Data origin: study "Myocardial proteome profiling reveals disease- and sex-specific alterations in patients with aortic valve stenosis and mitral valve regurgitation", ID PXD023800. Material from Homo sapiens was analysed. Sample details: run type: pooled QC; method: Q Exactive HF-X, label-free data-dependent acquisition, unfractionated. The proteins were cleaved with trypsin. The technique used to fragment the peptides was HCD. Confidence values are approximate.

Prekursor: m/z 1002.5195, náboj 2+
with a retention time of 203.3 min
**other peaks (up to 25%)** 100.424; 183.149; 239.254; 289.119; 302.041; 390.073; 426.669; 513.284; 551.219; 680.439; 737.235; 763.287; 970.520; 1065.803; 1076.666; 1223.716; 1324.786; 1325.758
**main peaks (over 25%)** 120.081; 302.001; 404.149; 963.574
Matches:
1. (fo)-M(ox)LDFETFLPILQHISR (40%)
Precursor neutral mass: 2003.024 Da
Peak labels: y8 (963.574); b3 (404.149); Imm-F (120.081); precursor-CH4SO++ (970.520); y9 (1076.666); b4 (551.219); b2 (289.119); y10 (1223.716); b6-H2O (763.287); y11 (1324.786)